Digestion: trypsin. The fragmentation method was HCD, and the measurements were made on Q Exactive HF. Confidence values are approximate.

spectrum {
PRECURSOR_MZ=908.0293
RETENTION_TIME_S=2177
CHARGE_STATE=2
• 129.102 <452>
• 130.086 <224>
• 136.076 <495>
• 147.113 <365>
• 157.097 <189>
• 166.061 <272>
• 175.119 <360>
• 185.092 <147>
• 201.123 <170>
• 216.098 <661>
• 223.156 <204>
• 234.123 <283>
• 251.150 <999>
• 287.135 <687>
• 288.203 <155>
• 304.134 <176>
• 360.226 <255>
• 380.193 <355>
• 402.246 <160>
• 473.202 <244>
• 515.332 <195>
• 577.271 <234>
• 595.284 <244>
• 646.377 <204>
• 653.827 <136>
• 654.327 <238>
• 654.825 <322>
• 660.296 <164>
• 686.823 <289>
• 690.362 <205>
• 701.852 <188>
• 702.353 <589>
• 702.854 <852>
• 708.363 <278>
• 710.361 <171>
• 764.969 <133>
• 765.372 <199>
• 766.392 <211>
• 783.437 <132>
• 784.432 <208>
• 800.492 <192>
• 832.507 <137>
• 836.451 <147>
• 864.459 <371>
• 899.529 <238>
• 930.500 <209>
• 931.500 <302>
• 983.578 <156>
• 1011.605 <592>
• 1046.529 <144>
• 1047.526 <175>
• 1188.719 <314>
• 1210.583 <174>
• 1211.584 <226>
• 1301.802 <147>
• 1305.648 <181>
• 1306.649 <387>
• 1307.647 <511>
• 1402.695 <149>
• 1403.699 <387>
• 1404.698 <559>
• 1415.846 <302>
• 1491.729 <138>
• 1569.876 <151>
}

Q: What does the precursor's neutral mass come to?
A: Neutral mass: 1814.044 Da; formula: (m/z − 1.00728) × 2.

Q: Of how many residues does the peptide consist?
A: Its length is 17 residues.

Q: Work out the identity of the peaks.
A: y1 +K 147.113; y4 +GGV 360.226; y8 832.507; y11 +SIR 1188.719; y12 +L 1301.802; y13 +N 1415.846; y14++ +L 764.969; y15++ +A 800.492; b2 +SQ 216.098; b3 +A 287.135; b9 983.578; b15 1569.876; y1-H2O 129.102; y1-NH3 130.086; p-NH3++ 899.529; imm(Y) 136.076

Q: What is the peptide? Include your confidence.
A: SQALNLSIRPVYLGGVK
Confidence in the match: near certain
Lower-ranked matches: none in contention

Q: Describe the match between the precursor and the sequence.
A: Calculated m/z: 908.0280; error: +1.4 ppm.

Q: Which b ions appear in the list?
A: b2, b3, b9 and b15.